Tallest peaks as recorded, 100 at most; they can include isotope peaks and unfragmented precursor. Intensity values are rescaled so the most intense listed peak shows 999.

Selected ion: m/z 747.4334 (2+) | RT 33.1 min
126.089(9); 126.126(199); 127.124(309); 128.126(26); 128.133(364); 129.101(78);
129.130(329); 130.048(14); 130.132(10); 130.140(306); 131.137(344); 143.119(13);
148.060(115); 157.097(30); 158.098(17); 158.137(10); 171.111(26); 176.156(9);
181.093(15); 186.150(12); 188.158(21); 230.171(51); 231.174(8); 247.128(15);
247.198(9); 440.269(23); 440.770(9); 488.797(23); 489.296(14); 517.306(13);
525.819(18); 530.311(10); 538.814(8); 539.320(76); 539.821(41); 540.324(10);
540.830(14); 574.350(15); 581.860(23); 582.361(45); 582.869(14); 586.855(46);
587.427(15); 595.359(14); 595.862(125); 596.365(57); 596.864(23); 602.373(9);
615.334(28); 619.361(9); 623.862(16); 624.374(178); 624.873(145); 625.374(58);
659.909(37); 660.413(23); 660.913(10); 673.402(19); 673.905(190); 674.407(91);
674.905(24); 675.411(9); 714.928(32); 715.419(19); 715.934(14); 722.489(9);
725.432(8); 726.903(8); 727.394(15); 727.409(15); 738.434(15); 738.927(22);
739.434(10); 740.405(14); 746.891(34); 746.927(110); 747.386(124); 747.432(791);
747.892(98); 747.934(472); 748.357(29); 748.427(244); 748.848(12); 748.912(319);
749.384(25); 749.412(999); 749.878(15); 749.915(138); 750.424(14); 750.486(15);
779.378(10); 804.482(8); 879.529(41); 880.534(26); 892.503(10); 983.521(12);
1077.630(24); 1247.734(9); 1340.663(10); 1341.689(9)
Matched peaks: 148.060 (y1), 247.128 (y2), 615.334 (y6), 587.427 (b1), 750.486 (b2), 879.529 (b3), 488.797 (b4++), 1077.630 (b5), 539.320 (b5++), 595.862 (b6++), 1247.734 (b7), 624.374 (b7++), 673.905 (b8++), 530.311 (b5-H2O++), 586.855 (b6-H2O++), 722.489 (a2), 738.434 (parent-H2O++), 747.432 (parent++), 230.171 (cleaved tag), 126.126 (reporter ion), 127.124 (reporter ion), 128.126 (reporter ion), 128.133 (reporter ion), 129.130 (reporter ion), 130.132 (reporter ion), 130.140 (reporter ion), 131.137 (reporter ion), 231.174 (cleaved tag M+1), 489.296 (b4++ M+1), 539.821 (b5++ M+1), 540.324 (b5++ M+2), 596.365 (b6++ M+1), 596.864 (b6++ M+2), 624.873 (b7++ M+1), 625.374 (b7++ M+2), 674.407 (b8++ M+1), 674.905 (b8++ M+2), 675.411 (b8++ M+3), 747.934 (parent++ M+1), 880.534 (b3 M+1)
Peptide call: [TMT6plex]-K[TMT6plex]YEPTIGVE, near certain
Modified residues: a TMT 6/10/11-plex tag on the N-terminus and a TMT 6/10/11-plex tag on K1 | Chemical formula: C63[13C]8H114N12[15N]2O20 | Calculated mass: 1492.8543 Da | Share of listed intensity explained: 61% | Bonds covered: 8 of 8 | Measured neutral mass: 1492.852 Da | Residues whose order the peaks leave open: none

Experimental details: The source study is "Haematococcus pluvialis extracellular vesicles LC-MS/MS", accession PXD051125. EVs isolated from culture medium; proteins extracted with an exosome protein kit, reduced with DTT, alkylated with iodoacetamide, trypsin digested, C18 desalted, TMT labelled, HPLC fractionated, LC-MS/MS, MaxQuant. Conditions of this sample: organism: Haematococcus pluvialis; material: extracellular vesicles from culture medium; treatment: high light (350 µmol/m2/s) and sodium acetate (45 mM) stress; extract: exosome protein extraction kit, tryptic peptides; method: TMT labelling, HPLC fractionation, LC-MS/MS. Digestion protease: trypsin.